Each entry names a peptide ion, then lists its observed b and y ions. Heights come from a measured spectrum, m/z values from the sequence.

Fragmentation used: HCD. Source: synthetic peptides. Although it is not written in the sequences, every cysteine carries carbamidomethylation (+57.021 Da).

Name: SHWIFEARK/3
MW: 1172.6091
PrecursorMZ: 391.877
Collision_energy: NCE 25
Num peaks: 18
147.113 5 y1
187.629 17 y3^2
225.098 82 b2
252.150 4 y4^2
303.214 4 y2
325.685 23 y5^2
374.251 65 y3
382.227 7 y6^2
411.178 77 b3
475.266 42 y7^2
503.294 100 y4
514.259 3 b8^2
524.262 67 b4
543.796 6 y8^2
650.362 70 y5
671.330 12 b5
763.446 9 y6
800.373 2 b6

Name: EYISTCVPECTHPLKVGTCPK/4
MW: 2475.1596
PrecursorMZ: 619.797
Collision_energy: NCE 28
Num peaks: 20
244.166 2 y2
293.113 7 b2
406.197 2 b3
500.286 3 y9^2
541.938 33 y14^3
562.265 3 y5
574.960 5 y15^3
619.340 24 y11^2
628.304 3 y16^3
661.334 2 y6
661.987 2 y17^3
690.997 1 y18^3
699.355 5 y12^2
754.308 3 b6
763.876 6 y13^2
789.429 2 y7
812.403 100 y14^2
861.937 9 y15^2
941.952 4 y16^2
999.566 5 y9

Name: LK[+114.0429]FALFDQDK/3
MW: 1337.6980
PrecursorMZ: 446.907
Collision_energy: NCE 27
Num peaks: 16
147.113 4 y1
262.140 12 y2
287.671 2 b4^2
326.650 17 y5^2
356.229 5 b2
383.193 2 y6^2
390.198 18 y3
503.298 7 b3
505.225 71 y4
574.335 52 b4
652.294 100 y5
687.419 31 b5
765.378 17 y6
834.487 2 b6
836.415 4 y7
983.483 3 y8

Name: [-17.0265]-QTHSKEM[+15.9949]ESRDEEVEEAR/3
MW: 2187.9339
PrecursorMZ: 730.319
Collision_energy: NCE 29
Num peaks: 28
175.119 15 y1
246.156 100 y2
350.146 51 b3
375.199 12 y3
437.178 33 b4
504.241 5 y4
565.273 28 b5
566.765 4 y9^2
603.310 11 y5
607.267 9 b10^2
610.281 97 y10^2
664.780 19 b11^2
674.802 13 y11^2
694.315 23 b6
729.302 11 b12^2
732.352 12 y6
748.320 27 y12^2
793.823 20 b13^2
812.841 54 y13^2
841.351 5 b7
843.357 11 b14^2
861.395 9 y7
876.889 39 y14^2
907.879 16 b15^2
920.405 76 y15^2
970.393 18 b8
972.400 59 b16^2
976.422 9 y8

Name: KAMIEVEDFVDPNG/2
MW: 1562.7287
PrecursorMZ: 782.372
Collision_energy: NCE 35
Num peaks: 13
190.082 20 y2
200.139 2 b2
287.135 100 y3
331.180 7 b3
402.162 19 y4
444.264 12 b4
573.307 13 b5
672.375 14 b6
801.417 10 b7
916.444 17 b8
1063.513 12 b9
1162.581 7 b10
1277.608 13 b11

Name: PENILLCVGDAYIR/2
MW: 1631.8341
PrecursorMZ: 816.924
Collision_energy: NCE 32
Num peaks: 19
175.119 11 y1
227.103 30 b2
288.203 3 y2
341.146 95 b3
451.266 4 y3
454.230 49 b4
522.303 47 y4
567.314 20 b5
637.330 5 y5
680.398 6 b6
694.352 32 y6
793.420 24 y7
840.428 2 b7
953.451 81 y8
1066.535 100 y9
1179.619 86 y10
1292.703 15 y11
1406.746 21 y12
1535.789 6 y13

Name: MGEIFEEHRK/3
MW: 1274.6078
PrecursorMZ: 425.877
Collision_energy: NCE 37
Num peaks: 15
147.113 10 y1
189.069 14 b2
220.640 4 y3^2
285.161 3 y4^2
303.214 17 y2
318.112 4 b3
349.683 4 y5^2
423.217 32 y6^2
440.273 71 y3
479.759 11 y7^2
569.315 48 y4
572.791 2 y9^2
698.358 70 y5
845.426 100 y6
958.510 15 y7

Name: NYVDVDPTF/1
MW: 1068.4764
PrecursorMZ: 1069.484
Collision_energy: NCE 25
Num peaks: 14
267.134 9 y2
278.114 64 b2
364.187 100 y3
377.182 73 b3
479.214 51 y4
492.209 85 b4
578.282 4 y5
591.277 35 b5
693.309 6 y6
706.304 55 b6
792.377 10 y7
803.357 3 b7
904.405 9 b8
955.441 2 y8

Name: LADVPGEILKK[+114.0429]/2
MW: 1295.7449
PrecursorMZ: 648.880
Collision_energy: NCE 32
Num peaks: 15
185.128 11 b2
261.156 5 y1
300.155 74 b3
389.251 17 y2
399.224 5 b4
449.771 19 y7^2
499.306 2 y8^2
502.335 12 y3
615.419 5 y4
744.461 3 y5
801.483 8 y6
898.536 100 y7
997.604 3 y8
1112.631 5 y9
1183.668 2 y10

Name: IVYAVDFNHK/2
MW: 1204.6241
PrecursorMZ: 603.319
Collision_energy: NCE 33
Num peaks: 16
147.113 20 y1
213.160 50 b2
284.172 25 y2
376.223 13 b3
380.193 7 y6^2
398.215 13 y3
415.711 5 y7^2
447.260 7 b4
497.243 14 y8^2
545.283 24 y4
546.777 3 y9^2
660.310 37 y5
759.378 51 y6
830.416 51 y7
993.479 100 y8
1092.547 9 y9